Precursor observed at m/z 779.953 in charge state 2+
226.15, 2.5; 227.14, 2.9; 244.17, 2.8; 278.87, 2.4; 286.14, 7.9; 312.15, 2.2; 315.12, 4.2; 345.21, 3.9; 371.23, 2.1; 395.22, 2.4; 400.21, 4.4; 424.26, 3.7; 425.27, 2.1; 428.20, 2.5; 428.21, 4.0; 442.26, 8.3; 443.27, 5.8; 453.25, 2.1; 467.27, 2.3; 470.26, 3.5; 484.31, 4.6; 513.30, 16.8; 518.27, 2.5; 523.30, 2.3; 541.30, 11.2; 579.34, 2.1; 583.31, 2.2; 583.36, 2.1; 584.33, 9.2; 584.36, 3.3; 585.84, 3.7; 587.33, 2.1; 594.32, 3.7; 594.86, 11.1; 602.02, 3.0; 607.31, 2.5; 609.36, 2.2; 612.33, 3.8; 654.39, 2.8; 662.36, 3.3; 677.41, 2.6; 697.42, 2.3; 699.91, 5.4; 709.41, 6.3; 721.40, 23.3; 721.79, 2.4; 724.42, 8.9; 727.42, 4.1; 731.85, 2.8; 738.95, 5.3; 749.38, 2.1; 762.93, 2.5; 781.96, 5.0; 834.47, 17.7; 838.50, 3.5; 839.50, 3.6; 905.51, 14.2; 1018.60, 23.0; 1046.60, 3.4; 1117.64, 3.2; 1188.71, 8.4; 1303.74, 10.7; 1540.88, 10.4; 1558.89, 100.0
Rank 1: AAIDGLLAIHAAPTPK - very strong
Calculated monoisotopic mass: 1557.8879 Da | Cleavages seen: 12 of 15 | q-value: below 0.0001 | Protein: N-acetylmuramate/N-acetylglucosamine kinase (amgK, Q9A2M2) | Location: 142-157 | Measured neutral mass: 1557.891 Da | Specificity: one end was not made by the enzyme | Residues the ladder does not order: A1-I3, P15-K16
Ion assignments: {"y(2)": 244.17, "y(3)": 345.21, "y(4)": 442.26, "y(5)": 513.30, "y(6)": 584.33, "y(7)": 721.40, "y(8)": 834.47, "y(9)": 905.51, "y(10)": 1018.60, "y(12)": 1188.71, "y(12)(2+)": 594.86, "y(13)": 1303.74, "b(5)": 428.21, "b(6)": 541.30, "b(7)": 654.39, "b(9)": 838.50, "b(11)": 1046.60, "b(12)": 1117.64, "y(2)-NH3": 227.14, "y(4)-H2O": 424.26, "y(14)-H2O(2+)": 699.91, "precursor": 1558.89, "int. IDG": 286.14, "b(9) 13C": 839.50}

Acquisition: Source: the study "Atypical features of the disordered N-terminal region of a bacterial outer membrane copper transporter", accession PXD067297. The sample was obtained from Caulobacter vibrioides NA1000. Experimental condition: strain: NA1000; medium: PYE. The digestion used trypsin. The instrument used was timsTOF Pro.